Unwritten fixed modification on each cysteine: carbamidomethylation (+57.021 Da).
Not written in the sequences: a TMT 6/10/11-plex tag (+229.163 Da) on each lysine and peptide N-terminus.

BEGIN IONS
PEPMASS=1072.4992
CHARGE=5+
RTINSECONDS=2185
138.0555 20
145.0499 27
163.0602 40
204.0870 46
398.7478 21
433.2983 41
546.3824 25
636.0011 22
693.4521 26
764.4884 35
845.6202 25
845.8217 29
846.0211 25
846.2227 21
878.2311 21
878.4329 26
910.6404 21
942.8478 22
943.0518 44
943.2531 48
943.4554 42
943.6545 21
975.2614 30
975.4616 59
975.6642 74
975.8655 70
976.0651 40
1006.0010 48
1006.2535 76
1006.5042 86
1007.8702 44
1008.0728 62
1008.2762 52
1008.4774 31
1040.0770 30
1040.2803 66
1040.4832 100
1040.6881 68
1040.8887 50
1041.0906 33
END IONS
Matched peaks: 433.2983 = y2 +GK; 546.3824 = y3 +L; 693.4521 = y4 +F; 764.4884 = y5 +A; 398.7478 = b5++; 636.0011 = b15+++; 138.0555 = oxonium HexNAc fragment; 204.0870 = oxonium HexNAc; 845.6202 = Y2^5; 942.8478 = Y5^5; 1006.0010 = Y1++++; 845.8217 = Y2^5 isotope; 846.0211 = Y2^5 2nd isotope; 846.2227 = Y2^5 3rd isotope; 943.0518 = Y5^5 isotope; 943.2531 = Y5^5 2nd isotope; 943.4554 = Y5^5 3rd isotope; 1006.2535 = Y1++++ isotope; 1006.5042 = Y1++++ 2nd isotope
Proposed sequence: VVRPDSELGERPPEDN(+1540.53)QSFQYDHEAFLGK
Confidence: good
Modifications: an N-glycan of composition HexNAc2Hex7 on N16; Elemental formula: C221[13C]8H355N45[15N]2O99; Monoisotopic mass: 5357.4398 Da; Backbone bonds with an ion: 6 of 28; Neutral mass: 5357.460 Da; Order taken from the database: V1-D5, S6-D15, N16-E24, G28-K29

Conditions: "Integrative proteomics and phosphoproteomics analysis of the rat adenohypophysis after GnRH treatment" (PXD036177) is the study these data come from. The analysed material came from Rattus norvegicus. Enzyme used for proteolysis: trypsin. Instrument = Q Exactive HF; fragmentation = HCD.